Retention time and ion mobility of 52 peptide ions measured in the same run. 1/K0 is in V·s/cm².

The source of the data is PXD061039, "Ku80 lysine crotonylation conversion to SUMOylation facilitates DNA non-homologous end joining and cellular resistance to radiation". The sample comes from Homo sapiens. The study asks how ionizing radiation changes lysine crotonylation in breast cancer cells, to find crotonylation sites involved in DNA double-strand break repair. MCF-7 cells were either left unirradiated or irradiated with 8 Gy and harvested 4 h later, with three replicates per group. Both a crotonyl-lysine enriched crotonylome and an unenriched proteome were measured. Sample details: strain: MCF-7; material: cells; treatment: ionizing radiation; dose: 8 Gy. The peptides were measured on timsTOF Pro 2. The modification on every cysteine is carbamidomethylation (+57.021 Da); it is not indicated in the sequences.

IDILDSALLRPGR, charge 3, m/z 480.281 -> 1/K0 0.845, RT 54.8 min
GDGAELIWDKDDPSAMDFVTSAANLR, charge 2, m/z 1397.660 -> 1/K0 1.340, RT 75.4 min
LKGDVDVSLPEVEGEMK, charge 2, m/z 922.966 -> 1/K0 1.135, RT 42.6 min
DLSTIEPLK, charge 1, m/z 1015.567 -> 1/K0 1.157, RT 36.4 min
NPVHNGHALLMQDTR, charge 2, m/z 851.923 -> 1/K0 1.089, RT 8.8 min
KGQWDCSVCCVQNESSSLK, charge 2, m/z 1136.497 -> 1/K0 1.227, RT 25.1 min
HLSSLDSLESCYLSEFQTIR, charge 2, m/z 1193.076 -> 1/K0 1.301, RT 72.8 min
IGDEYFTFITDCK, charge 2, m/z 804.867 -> 1/K0 1.072, RT 61.6 min
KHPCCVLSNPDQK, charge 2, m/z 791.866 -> 1/K0 1.054, RT 4.5 min
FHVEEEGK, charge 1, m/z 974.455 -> 1/K0 1.009, RT 3.5 min
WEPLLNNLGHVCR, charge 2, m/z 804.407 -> 1/K0 1.088, RT 43.0 min
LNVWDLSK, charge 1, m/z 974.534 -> 1/K0 1.241, RT 41.8 min
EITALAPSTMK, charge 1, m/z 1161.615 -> 1/K0 0.807, RT 26.0 min
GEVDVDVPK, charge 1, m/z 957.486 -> 1/K0 1.183, RT 16.1 min
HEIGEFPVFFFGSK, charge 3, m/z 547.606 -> 1/K0 0.859, RT 70.0 min
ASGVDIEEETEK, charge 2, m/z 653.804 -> 1/K0 0.960, RT 12.6 min
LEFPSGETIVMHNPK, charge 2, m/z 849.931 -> 1/K0 1.129, RT 38.7 min
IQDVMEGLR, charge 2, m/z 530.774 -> 1/K0 0.865, RT 28.1 min
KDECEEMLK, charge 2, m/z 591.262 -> 1/K0 0.913, RT 6.3 min
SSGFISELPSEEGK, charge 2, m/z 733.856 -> 1/K0 0.995, RT 34.9 min
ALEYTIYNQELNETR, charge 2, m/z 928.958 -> 1/K0 1.127, RT 41.7 min
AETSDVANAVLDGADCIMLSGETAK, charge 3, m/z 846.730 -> 1/K0 1.094, RT 82.6 min
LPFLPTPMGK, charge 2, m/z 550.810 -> 1/K0 0.861, RT 54.3 min
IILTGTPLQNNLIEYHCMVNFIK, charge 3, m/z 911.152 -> 1/K0 1.094, RT 76.9 min
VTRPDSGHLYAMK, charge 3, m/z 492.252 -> 1/K0 0.858, RT 8.8 min
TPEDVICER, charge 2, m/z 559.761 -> 1/K0 0.877, RT 14.2 min
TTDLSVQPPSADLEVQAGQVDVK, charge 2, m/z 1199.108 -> 1/K0 1.302, RT 52.2 min
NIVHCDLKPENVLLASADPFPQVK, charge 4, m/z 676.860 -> 1/K0 0.969, RT 59.4 min
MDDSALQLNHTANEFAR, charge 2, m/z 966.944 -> 1/K0 1.148, RT 34.3 min
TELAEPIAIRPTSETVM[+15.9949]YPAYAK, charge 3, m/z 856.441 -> 1/K0 1.007, RT 47.4 min
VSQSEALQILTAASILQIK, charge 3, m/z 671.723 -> 1/K0 0.973, RT 82.4 min
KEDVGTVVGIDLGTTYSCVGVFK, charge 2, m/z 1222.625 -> 1/K0 1.345, RT 66.2 min
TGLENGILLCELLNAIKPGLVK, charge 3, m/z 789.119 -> 1/K0 1.045, RT 86.0 min
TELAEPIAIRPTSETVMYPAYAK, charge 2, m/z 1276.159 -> 1/K0 1.341, RT 53.1 min
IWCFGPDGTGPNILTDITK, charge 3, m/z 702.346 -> 1/K0 0.876, RT 78.3 min
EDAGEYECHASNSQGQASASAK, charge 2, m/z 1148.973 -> 1/K0 1.191, RT 5.9 min
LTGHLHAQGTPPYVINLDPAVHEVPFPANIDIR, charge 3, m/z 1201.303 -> 1/K0 1.142, RT 67.7 min
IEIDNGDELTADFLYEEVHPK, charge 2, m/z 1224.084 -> 1/K0 1.329, RT 69.0 min
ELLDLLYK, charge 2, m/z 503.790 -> 1/K0 0.866, RT 60.3 min
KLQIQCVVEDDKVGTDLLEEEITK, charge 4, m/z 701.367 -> 1/K0 0.928, RT 62.4 min
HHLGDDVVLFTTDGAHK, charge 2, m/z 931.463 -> 1/K0 1.203, RT 26.1 min
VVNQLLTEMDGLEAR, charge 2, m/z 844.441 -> 1/K0 1.099, RT 58.9 min
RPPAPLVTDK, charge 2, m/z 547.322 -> 1/K0 0.887, RT 7.3 min
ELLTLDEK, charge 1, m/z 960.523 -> 1/K0 1.136, RT 27.0 min
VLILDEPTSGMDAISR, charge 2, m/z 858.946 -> 1/K0 1.132, RT 54.3 min
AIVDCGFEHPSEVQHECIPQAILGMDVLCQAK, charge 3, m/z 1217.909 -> 1/K0 1.174, RT 68.8 min
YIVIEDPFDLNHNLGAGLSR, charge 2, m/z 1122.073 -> 1/K0 1.250, RT 71.2 min
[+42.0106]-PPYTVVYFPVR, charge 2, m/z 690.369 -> 1/K0 1.038, RT 76.3 min
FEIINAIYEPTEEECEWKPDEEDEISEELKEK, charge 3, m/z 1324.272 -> 1/K0 1.166, RT 69.5 min
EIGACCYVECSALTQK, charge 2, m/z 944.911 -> 1/K0 1.147, RT 34.5 min
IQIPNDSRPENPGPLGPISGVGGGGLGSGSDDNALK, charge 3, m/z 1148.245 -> 1/K0 1.079, RT 54.0 min
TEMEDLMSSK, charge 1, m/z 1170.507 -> 1/K0 1.251, RT 23.7 min